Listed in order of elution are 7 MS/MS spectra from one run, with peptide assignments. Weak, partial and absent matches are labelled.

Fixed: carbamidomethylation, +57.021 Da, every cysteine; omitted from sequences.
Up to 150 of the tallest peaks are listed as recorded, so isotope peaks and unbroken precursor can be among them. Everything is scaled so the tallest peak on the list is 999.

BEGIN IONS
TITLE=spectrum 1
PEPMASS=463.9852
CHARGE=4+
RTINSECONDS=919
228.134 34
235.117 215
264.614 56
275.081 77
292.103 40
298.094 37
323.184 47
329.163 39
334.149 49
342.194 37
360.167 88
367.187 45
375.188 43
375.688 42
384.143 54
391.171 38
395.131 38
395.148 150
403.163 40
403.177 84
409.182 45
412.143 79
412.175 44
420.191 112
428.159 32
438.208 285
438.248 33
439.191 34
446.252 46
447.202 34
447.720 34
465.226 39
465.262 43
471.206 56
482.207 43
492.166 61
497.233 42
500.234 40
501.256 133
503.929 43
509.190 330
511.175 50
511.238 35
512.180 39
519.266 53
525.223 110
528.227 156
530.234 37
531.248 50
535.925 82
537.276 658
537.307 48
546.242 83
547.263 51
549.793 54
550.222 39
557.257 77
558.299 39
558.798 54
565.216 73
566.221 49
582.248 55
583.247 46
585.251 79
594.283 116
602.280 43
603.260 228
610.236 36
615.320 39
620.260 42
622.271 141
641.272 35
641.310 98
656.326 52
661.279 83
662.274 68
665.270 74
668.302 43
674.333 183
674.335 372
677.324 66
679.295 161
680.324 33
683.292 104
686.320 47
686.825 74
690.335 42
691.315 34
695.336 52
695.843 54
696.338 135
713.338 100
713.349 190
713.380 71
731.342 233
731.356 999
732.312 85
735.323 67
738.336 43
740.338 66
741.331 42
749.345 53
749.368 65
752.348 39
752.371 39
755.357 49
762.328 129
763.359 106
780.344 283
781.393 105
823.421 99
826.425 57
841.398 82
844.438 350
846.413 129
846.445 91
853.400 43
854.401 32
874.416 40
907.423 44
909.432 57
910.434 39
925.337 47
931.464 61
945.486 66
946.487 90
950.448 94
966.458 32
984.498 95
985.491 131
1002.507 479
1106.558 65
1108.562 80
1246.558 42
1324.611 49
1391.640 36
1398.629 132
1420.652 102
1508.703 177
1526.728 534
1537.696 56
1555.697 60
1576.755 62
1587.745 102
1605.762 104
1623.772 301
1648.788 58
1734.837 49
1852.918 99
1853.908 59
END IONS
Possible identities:
#1 TKPHCNIGTIGHVD[Dehydrated]HGK (prob. 0.80)
#2 something unlisted (prob. 0.20)
Fragment annotation: [(438.208, "y4"), (537.276, "y5"), (674.335, "y6"), (731.356, "y7"), (844.438, "y8"), (945.486, "y9"), (1002.507, "y10"), (558.299, "y11++"), (615.320, "y12++"), (695.336, "y13++"), (1526.728, "y14"), (1623.772, "y15"), (738.336, "b6"), (323.184, "y3-H2O"), (519.266, "y5-H2O"), (656.326, "y6-H2O"), (713.349, "y7-H2O"), (826.425, "y8-H2O"), (984.498, "y10-H2O"), (686.825, "y13-NH3++"), (1508.703, "y14-H2O"), (755.357, "y14-NH3++"), (1605.762, "y15-H2O"), (1734.837, "y16-NH3"), (446.252, "b4-H2O"), (1852.918, "prec"), (228.134, "NI internal"), (235.117, "PH internal"), (275.081, "CN internal"), (292.103, "D[Dehydrated]HG internal"), (298.094, "HC internal"), (334.149, "HVD[Dehydrated] internal"), (391.171, "GHVD[Dehydrated] internal"), (395.148, "PHC internal"), (471.206, "HVD[Dehydrated]H internal"), (509.190, "PHCN internal"), (525.223, "HCNI internal"), (622.271, "PHCNI internal"), (679.295, "PHCNIG internal"), (695.843, "y13++ 13C"), (1853.908, "prec 13C")]

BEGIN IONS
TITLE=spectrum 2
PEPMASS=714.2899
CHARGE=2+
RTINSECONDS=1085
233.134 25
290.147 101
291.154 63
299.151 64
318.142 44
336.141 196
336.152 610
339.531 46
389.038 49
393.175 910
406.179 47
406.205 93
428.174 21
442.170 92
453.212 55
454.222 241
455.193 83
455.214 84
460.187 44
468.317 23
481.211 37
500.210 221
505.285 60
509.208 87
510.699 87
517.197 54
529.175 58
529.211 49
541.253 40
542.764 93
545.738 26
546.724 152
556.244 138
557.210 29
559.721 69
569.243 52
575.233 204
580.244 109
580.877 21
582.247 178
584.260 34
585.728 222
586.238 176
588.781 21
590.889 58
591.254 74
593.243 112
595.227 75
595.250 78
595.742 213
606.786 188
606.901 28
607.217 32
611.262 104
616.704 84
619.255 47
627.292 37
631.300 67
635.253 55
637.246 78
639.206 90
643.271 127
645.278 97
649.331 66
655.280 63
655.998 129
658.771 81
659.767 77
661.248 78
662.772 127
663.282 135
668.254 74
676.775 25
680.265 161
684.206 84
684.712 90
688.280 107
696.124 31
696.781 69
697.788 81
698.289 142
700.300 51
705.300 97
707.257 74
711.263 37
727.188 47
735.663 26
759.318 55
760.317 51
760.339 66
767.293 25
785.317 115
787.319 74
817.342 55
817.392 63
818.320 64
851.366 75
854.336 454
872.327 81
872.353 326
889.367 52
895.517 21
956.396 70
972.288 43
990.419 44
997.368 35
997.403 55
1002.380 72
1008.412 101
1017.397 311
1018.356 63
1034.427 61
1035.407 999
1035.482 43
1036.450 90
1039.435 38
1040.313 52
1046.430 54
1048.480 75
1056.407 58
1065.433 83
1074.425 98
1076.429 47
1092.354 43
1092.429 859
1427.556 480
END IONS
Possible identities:
#1 HGSGSGQSSSYGPYG (prob. 0.99)
Fragment annotation: [(336.152, "y3"), (393.175, "y4"), (556.244, "y5"), (643.271, "y6"), (817.342, "y8"), (611.262, "b7"), (698.289, "b8"), (785.317, "b9"), (872.353, "b10"), (1035.407, "b11"), (1092.429, "b12"), (546.724, "b12++"), (595.250, "b13++"), (676.775, "b14++"), (593.243, "b7-H2O"), (680.265, "b8-H2O"), (854.336, "b10-H2O"), (428.174, "b10-NH3++"), (1017.397, "b11-H2O"), (509.208, "b11-H2O++"), (1074.425, "b12-H2O"), (586.238, "b13-H2O++"), (668.254, "b14-NH3++"), (705.300, "prec-H2O++"), (481.211, "YGPY internal")]

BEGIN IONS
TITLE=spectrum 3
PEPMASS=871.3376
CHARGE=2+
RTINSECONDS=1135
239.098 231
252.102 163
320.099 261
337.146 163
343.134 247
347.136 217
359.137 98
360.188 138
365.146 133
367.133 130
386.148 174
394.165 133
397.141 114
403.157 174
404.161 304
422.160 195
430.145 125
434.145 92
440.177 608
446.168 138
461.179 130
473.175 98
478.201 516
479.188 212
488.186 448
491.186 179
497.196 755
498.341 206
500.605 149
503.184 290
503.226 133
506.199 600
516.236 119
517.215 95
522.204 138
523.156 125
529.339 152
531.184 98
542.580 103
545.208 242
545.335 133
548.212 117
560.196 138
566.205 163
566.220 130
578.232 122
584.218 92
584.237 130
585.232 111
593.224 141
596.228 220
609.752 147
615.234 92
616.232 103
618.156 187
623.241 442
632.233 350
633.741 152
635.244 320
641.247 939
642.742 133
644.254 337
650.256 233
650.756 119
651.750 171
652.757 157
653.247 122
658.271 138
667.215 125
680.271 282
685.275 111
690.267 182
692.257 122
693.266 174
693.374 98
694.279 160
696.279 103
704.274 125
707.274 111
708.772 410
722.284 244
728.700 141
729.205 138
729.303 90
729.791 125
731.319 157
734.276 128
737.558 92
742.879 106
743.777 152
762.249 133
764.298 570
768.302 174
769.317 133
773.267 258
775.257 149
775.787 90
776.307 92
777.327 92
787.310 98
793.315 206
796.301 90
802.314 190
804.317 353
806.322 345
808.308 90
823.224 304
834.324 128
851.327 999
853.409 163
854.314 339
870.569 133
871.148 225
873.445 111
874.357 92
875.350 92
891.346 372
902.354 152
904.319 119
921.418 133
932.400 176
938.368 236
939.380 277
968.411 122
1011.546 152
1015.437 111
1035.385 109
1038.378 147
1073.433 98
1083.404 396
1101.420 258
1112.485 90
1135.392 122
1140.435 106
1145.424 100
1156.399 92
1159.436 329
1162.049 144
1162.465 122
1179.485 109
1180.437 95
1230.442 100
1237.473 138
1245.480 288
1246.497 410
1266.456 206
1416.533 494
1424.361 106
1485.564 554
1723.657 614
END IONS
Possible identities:
#1 GGGGGGYGSGGSSYGSGGGSYG (prob. 0.99)
Fragment annotation: [(239.098, "y2"), (440.177, "y5"), (497.196, "y6"), (584.237, "y7"), (641.247, "y8"), (804.317, "y9"), (891.346, "y10"), (1035.385, "y12"), (343.134, "b6"), (506.199, "b7"), (650.256, "b9"), (707.274, "b10"), (764.298, "b11"), (851.327, "b12"), (938.368, "b13"), (1101.420, "b14"), (1245.480, "b16"), (1416.533, "b19"), (365.146, "y4-H2O"), (422.160, "y5-H2O"), (479.188, "y6-H2O"), (566.220, "y7-H2O"), (623.241, "y8-H2O"), (488.186, "b7-H2O"), (545.208, "b8-H2O"), (632.233, "b9-H2O"), (1083.404, "b14-H2O"), (1140.435, "b15-H2O"), (1485.564, "b20-H2O"), (478.201, "a7"), (1073.433, "a14")]

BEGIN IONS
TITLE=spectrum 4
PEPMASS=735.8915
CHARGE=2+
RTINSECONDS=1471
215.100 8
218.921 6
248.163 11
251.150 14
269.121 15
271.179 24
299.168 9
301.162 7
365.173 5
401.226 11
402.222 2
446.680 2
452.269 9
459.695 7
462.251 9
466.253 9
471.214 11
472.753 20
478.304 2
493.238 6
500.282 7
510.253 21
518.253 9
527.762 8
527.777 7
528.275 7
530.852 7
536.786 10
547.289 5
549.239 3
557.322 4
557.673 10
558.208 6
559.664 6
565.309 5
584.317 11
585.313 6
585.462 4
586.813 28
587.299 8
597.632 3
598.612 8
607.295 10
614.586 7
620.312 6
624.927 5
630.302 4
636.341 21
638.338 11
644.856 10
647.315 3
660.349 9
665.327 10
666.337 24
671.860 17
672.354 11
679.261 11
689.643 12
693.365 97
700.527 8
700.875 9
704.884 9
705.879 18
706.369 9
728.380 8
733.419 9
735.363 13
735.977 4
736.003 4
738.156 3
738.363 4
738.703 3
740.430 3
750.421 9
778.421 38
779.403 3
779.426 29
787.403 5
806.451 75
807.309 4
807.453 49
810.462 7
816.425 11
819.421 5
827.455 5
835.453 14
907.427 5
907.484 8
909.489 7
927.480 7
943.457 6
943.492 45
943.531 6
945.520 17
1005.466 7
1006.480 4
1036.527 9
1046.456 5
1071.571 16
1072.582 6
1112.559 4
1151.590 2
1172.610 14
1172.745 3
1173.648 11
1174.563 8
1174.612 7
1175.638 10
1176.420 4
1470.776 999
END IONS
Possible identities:
#1 AGGITQHIGAYQVR (prob. 0.90)
Fragment annotation: [(565.309, "y4"), (636.341, "y5"), (693.365, "y6"), (806.451, "y7"), (943.492, "y8"), (1071.571, "y9"), (1172.610, "y10"), (586.813, "y10++"), (671.860, "y12++"), (299.168, "b4"), (528.275, "b6"), (665.327, "b7"), (778.421, "b8"), (835.453, "b9"), (527.777, "y9-NH3++"), (647.315, "b7-H2O"), (271.179, "a4"), (500.282, "a6"), (750.421, "a8"), (1470.776, "prec"), (779.426, "b8 13C"), (807.453, "y7 13C"), (1072.582, "y9 13C")]

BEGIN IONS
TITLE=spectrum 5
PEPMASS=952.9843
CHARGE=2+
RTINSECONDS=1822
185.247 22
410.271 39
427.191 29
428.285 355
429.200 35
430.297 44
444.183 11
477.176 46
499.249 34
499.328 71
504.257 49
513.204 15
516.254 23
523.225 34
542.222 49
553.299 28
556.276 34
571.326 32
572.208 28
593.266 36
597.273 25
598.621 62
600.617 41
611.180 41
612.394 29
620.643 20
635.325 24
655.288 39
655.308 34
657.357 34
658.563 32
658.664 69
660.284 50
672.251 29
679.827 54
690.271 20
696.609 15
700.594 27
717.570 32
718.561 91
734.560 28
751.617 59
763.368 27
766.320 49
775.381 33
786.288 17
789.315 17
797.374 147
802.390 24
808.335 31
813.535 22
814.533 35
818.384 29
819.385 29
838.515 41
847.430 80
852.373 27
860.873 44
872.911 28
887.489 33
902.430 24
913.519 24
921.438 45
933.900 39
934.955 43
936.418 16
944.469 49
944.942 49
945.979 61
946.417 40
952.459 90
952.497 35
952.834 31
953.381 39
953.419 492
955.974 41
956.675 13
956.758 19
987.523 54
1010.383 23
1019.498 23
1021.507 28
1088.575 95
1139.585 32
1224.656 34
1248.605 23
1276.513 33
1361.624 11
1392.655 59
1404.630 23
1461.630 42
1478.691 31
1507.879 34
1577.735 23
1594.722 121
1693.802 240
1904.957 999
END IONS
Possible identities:
#1 LVVSNGSCTTNCLAPIAK (prob. 0.90)
Fragment annotation: [(428.285, "y4"), (499.328, "y5"), (987.523, "y9"), (1088.575, "y10"), (1248.605, "y11"), (1392.655, "y13"), (797.374, "y15++"), (657.357, "b7"), (1019.498, "b10"), (553.299, "b6-NH3"), (1276.513, "b12-NH3"), (944.469, "prec-NH3++"), (1904.957, "prec")]

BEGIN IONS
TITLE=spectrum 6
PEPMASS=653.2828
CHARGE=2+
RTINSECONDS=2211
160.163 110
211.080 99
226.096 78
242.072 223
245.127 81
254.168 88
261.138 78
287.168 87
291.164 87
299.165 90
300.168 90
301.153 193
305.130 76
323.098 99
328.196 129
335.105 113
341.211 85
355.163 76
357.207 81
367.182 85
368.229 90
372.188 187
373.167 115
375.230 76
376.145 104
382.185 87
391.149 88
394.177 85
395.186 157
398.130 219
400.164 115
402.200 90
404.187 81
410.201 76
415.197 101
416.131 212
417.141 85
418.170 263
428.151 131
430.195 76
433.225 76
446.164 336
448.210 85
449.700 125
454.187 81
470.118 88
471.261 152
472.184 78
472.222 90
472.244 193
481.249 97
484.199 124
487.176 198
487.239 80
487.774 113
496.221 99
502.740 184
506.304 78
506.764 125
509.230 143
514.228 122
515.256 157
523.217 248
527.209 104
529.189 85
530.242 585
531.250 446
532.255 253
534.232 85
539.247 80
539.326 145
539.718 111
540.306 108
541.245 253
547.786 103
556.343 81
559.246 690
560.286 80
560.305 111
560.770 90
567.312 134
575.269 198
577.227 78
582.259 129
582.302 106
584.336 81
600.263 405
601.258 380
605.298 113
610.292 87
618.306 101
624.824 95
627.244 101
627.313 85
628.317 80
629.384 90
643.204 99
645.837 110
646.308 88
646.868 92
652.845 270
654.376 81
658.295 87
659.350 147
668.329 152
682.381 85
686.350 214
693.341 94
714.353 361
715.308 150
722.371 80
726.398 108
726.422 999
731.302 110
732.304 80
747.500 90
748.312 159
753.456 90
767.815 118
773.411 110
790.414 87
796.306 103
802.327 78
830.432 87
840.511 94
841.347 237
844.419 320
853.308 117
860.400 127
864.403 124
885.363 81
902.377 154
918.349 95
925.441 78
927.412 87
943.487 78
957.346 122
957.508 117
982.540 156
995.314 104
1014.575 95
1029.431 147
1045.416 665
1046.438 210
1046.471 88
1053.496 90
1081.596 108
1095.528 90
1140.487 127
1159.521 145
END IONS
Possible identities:
#1 GSDWLGDQDAIE (prob. 0.35)
#2 something unlisted (prob. 0.65)
Fragment annotation: [(575.269, "y5"), (860.400, "y8"), (1046.471, "y9"), (446.164, "b4"), (559.246, "b5"), (731.302, "b7"), (1045.416, "b10"), (1029.431, "y9-NH3"), (242.072, "b3-H2O"), (428.151, "b4-H2O"), (541.245, "b5-H2O"), (841.347, "b8-H2O"), (957.346, "b9-NH3"), (1140.487, "b11-H2O"), (418.170, "a4"), (732.304, "b7 13C")]

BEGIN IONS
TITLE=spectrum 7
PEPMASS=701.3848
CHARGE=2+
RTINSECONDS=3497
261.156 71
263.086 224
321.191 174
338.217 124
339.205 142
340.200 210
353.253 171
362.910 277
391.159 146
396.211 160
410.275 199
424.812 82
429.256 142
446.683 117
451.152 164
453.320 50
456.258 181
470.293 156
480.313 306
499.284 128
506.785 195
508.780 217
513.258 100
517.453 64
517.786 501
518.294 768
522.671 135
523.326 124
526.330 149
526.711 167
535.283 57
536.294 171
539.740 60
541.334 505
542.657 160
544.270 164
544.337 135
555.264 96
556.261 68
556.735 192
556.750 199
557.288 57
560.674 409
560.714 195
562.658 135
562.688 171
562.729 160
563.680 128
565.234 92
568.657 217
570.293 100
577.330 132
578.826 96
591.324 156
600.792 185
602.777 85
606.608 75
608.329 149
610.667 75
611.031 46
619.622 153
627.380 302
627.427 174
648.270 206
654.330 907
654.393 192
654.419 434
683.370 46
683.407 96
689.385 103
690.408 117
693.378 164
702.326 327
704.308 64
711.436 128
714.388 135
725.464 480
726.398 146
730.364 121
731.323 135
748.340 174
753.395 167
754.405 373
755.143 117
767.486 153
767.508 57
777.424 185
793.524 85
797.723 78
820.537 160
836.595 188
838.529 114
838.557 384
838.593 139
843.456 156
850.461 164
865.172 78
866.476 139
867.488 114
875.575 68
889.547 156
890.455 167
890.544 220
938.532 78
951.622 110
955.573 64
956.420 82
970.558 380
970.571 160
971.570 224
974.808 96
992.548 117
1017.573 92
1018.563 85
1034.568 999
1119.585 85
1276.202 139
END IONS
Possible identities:
#1 ALKDIIAILGMDE (prob. 0.75)
#2 something unlisted (prob. 0.25)
Fragment annotation: [(263.086, "y2"), (451.152, "y4"), (748.340, "y7"), (541.334, "b5"), (654.419, "b6"), (725.464, "b7"), (838.529, "b8"), (951.622, "b9"), (523.326, "b5-H2O"), (820.537, "b8-H2O")]

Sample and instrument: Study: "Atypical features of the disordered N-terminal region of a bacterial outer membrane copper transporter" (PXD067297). Sample origin: Caulobacter vibrioides NA1000. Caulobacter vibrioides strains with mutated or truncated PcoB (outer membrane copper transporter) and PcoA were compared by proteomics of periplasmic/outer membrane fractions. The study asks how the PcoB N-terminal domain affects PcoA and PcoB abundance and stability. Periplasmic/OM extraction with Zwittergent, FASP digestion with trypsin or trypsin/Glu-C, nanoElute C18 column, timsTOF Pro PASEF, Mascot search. The sample: strain: NA1000; medium: PYE. Enzyme: trypsin. Spectrometer: timsTOF Pro.